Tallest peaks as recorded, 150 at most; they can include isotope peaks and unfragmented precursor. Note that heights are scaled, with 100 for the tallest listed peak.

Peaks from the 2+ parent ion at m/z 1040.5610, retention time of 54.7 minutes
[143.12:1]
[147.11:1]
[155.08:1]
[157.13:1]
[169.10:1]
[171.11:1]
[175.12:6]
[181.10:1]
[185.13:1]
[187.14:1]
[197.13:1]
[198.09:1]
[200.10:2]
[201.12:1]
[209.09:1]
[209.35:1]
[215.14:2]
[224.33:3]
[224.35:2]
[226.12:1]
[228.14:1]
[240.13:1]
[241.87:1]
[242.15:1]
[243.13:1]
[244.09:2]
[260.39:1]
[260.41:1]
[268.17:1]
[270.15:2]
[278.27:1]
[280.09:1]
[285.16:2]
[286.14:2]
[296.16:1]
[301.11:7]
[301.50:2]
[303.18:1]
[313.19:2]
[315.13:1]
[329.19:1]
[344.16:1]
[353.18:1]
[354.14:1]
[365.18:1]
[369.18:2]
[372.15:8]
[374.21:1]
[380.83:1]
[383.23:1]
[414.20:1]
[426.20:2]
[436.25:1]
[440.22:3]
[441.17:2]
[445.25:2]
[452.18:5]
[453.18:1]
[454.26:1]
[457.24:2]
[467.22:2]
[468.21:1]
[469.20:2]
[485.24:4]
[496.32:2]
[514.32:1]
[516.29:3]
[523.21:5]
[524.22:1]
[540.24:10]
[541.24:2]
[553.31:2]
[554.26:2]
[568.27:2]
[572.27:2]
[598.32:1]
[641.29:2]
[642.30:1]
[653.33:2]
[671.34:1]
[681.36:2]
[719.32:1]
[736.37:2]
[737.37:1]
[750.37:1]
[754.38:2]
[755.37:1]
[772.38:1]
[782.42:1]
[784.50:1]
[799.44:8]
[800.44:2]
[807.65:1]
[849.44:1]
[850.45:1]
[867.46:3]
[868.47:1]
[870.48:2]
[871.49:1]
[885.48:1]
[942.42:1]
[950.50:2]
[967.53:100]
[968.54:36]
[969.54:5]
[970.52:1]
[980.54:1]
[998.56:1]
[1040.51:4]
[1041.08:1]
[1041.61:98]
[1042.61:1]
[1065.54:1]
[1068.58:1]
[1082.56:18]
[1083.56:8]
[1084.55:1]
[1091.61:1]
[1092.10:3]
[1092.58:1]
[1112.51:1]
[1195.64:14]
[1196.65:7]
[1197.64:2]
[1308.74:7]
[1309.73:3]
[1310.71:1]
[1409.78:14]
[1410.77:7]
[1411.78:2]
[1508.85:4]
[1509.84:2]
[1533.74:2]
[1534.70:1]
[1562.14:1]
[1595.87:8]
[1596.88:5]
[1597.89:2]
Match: GDQALSVTLLDPAPSVAAAQR
P(correct): 0.99
Modified residues: none
Bonds covered: 16 of 20
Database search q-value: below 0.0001
Ions assigned: y1 175.12, y2 303.18, y3 374.21, y4 445.25, y5 516.29, y8 799.44, y9 870.48, y10 967.53, y11 1082.56, y12 1195.64, y12++ 598.32, y13 1308.74, y14 1409.78, y15 1508.85, y16 1595.87, b3 301.11, b4 372.15, b5 485.24, b6 572.27, b7 671.34, b8 772.38, b10 998.56, y8-NH3 782.42, y10-NH3 950.50, y11-NH3 1065.54, b4-H2O 354.14, b5-H2O 467.22, b5-NH3 468.21, b6-H2O 554.26, b7-H2O 653.33, b8-H2O 754.38, b9-H2O 867.46, b10-H2O 980.54, a4 344.16, a5 457.24, int VA-CO 143.12, int AL-CO 157.13, int PA 169.10, int VA 171.11, int AL 185.13, int TL-CO 187.14, int TL-H2O 197.13, int QA 200.10, int LS 201.12, int TL 215.14, int VAA 242.15, int DQ 244.09, int QAL 313.19, int DQA 315.13, int PAPS 353.18, b8-H2O isotope 755.37, y10 isotope 968.54, y10 2nd isotope 969.54, y11 isotope 1083.56, y12 isotope 1196.65, y12 2nd isotope 1197.64, y13 isotope 1309.73, y15 isotope 1509.84, y16 isotope 1596.88, y16 2nd isotope 1597.89

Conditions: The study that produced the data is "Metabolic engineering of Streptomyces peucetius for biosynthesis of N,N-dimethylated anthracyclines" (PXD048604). The material is from Streptomyces peucetius subsp. caesius. Proteolytic enzyme: trypsin. Spectra were recorded on Q Exactive HF using HCD fragmentation.